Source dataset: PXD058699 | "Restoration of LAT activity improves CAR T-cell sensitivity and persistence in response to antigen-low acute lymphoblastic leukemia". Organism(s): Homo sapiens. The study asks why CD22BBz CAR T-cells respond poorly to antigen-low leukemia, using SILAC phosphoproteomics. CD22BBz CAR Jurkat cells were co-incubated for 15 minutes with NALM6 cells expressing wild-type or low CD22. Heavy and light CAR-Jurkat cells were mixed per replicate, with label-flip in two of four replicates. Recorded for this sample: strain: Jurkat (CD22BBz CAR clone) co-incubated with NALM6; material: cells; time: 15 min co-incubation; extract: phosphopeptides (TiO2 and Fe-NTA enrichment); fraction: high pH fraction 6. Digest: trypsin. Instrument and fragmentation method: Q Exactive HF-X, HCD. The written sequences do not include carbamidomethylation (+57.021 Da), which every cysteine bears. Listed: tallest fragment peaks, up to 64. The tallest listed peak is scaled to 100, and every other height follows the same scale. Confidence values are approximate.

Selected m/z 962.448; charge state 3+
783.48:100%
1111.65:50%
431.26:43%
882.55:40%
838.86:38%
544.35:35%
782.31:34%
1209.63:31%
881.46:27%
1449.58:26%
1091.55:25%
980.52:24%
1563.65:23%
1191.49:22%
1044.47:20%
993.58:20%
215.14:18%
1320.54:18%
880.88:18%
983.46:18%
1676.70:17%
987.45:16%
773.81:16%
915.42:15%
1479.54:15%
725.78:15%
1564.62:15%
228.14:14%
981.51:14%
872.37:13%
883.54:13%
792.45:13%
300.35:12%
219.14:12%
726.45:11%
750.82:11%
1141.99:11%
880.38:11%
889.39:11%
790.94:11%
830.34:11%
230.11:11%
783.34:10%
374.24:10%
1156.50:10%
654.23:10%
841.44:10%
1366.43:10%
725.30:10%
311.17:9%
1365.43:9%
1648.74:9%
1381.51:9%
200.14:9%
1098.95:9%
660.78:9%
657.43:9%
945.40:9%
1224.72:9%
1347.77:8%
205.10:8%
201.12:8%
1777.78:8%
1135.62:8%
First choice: ITNDAREDEM(+15.99)EENLTQVGS(+79.97)ILGNLK
Confidence: 0.99
Mods: oxidation on M10 and phosphorylation on S19; Chemical formula: C115H194N33O49PS; Calculated mass: 2884.3161 Da; Residues whose order the peaks leave open: I1-T2, N3-D8, G18-S19, N23-K25
What each peak is: 200.14 (internal-NL-CO), 215.14 (b2), 228.14 (internal-NL), 230.11 (internal-TQ), 311.17 (b3-H2O), 374.24 (y3), 431.26 (y4), 544.35 (y5), 657.43 (y6), 660.78 (b11^2), 725.30 (b12^2), 726.45 (y7-H3PO4), 773.81 (b13-NH3^2), 782.31 (b13^2), 783.48 (y8-H3PO4), 830.34 (b14-NH3^2), 838.86 (b14^2), 880.38 (b15-H2O^2), 880.88 (b15-NH3^2), 881.46 (y8), 882.55 (y9-H3PO4), 889.39 (b15^2), 915.42 (b8), 980.52 (y9), 1044.47 (b9), 1091.55 (y10-NH3), 1111.65 (y11-H3PO4), 1191.49 (b10), 1209.63 (y11), 1224.72 (y12-H3PO4), 1320.54 (b11), 1449.58 (b12), 1563.65 (b13), 1676.70 (b14), 1777.78 (b15)